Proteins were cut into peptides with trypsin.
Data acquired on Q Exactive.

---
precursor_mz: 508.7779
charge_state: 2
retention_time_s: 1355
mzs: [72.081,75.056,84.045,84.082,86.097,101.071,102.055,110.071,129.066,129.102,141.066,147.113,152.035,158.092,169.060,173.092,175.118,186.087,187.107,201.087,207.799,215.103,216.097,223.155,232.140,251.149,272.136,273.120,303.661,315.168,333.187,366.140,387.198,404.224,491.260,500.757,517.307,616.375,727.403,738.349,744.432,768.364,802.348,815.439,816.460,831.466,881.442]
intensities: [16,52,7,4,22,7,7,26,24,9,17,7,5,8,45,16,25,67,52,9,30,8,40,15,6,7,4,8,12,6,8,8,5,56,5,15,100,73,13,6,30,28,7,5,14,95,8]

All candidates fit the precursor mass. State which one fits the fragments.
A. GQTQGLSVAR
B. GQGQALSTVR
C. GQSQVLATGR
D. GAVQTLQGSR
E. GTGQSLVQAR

Candidate C: GQSQVLATGR. b and y ions with a match: 3 for A, 3 for B, 10 for C, 2 for D and 2 for E.

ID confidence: almost certain, 99%
Ion assignments:
- 72.081: imm(V)
- 84.045: imm(Q-NH3)
- 86.097: imm(L/I)
- 101.071: imm(Q)
- 158.092: a2
- 169.060: b2-NH3
- 173.092: internal-AT
- 175.118: y1
- 186.087: b2
- 216.097: internal-QS
- 232.140: y2
- 273.120: b3
- 333.187: y3
- 387.198: y4-NH3
- 404.224: y4
- 517.307: y5
- 616.375: y6
- 727.403: y7-NH3
- 744.432: y7
- 831.466: y8